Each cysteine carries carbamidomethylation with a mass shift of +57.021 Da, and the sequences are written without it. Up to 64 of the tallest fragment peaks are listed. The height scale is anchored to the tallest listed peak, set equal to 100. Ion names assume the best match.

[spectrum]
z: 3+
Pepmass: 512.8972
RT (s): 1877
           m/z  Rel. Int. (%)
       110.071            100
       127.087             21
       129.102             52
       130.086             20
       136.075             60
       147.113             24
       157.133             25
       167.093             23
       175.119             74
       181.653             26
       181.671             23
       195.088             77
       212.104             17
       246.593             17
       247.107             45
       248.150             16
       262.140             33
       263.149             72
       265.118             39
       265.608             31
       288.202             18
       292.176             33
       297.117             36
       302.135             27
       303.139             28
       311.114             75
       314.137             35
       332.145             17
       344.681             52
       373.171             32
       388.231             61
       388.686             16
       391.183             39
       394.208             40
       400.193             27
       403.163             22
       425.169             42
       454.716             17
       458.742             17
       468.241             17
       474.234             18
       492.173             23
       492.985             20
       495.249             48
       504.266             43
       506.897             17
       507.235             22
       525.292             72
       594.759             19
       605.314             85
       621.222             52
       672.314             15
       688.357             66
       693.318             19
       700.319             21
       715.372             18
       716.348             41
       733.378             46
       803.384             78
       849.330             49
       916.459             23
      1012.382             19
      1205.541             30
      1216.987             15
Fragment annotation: 175.119 y1; 388.231 y3; 525.292 y4; 263.149 y4²⁺; 688.357 y5; 344.681 y5²⁺; 803.384 y6; 916.459 y7; 458.742 y7²⁺; 1205.541 y9; 700.319 y11²⁺; 195.088 b2; 332.145 b3; 492.173 b4; 246.593 b4²⁺; 621.222 b5; 311.114 b5²⁺; 849.330 b7; 425.169 b7²⁺; 1012.382 b8; 594.759 y9-NH3²⁺; 314.137 b3-H2O; 167.093 a2; 506.897 prec-H2O³⁺; 403.163 internal CEI; 110.071 Imm-H; 136.075 Imm-Y; 507.235 prec-H2O³⁺ isotope
Top hit: HGHCEIDYHNVR - high, 99%
Mods: only the fixed ones
Elemental formula: C64H93N23O20S
Precursor mass error: +0.6 ppm
Intensity explained: 54%
Bonds covered: 10 of 11
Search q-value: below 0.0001
Taxon: Mycobacterium tuberculosis
Measured neutral mass: 1535.670 Da

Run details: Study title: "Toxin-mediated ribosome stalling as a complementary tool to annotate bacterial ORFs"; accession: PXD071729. This sample is of Mycobacterium tuberculosis H37Rv origin. The digestion used trypsin. Analysis was carried out on Orbitrap Eclipse.